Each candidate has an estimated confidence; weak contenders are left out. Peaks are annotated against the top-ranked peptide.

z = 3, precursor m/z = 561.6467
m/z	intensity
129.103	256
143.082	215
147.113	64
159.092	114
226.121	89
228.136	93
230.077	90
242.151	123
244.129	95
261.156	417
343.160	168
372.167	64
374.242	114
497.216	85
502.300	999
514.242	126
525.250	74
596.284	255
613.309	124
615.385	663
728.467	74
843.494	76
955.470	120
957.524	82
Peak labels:
y1-H2O	129.103
b2	143.082
y1	147.113
W immonium	159.092
int(IN)	228.136
int(ND)	230.077
int(LGA)	242.151
y2-NH3	244.129
y2	261.156
int(IND)	343.160
int(ANW)	372.167
y3	374.242
b5-NH3	497.216
y5	502.300
b5	514.242
b6-NH3	596.284
b6	613.309
y6	615.385
y7	728.467
y8	843.494
b9	955.470
Peptide call: AAANWVINDLLGALNK
Probability correct: 99%
Mods: none | Elemental formula: C76H123N21O22 | Theoretical neutral mass: 1681.9152 Da | Precursor mass error: +1.8 ppm | Backbone bonds with an ion: 10 of 15 | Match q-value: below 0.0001 | From protein: Aspartyl/glutamyl-tRNA(Asn/Gln) amidotransferase subunit B (gatB, Q57DK8) | Protein positions: 364-379 | Organism: Brucella abortus | Measured neutral mass: 1681.918 Da | Order not shown by the fragments: A3-W5, I7-N8, G12-A13

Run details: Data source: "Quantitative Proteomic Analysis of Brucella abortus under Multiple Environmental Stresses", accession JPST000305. The material is from Brucella abortus. Sample conditions: strain: 104-M; material: cells. The protease used was trypsin. What were the spectra measured on? Q Exactive.